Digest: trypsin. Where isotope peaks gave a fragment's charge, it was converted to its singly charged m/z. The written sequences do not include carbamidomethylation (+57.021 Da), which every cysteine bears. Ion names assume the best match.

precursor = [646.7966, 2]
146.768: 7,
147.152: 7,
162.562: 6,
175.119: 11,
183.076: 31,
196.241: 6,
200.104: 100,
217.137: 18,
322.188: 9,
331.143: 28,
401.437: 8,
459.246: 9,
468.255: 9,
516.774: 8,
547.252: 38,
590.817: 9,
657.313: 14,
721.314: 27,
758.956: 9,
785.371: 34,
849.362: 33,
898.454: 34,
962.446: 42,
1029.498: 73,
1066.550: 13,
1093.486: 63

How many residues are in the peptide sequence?
10 amino acid residues.

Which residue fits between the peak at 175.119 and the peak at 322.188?
For a gap of 147.069, the match is phenylalanine (F), with residue mass 147.068.

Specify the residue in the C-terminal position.
Residue: arginine (R).

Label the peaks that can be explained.
175.119: y1+ +R; 322.188: y2+ +F; 459.246: y3+ +H; 721.314: y5+ +DM(+15.99); 849.362: y6+ +Q; 962.446: y7+ +L; 1093.486: y8+ +M; 547.252: y8++; 200.104: b2+ +AQ; 331.143: b3+ +M; 657.313: y5-CH4SO+; 785.371: y6-CH4SO+; 898.454: y7-CH4SO+; 1029.498: y8-CH4SO+; 183.076: b2-NH3+

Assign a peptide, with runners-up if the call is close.
AQMLQDM(+15.99)HFR (0.99)

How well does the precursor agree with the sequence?
The deviation from the calculated m/z of 646.7974 is -1.2 ppm.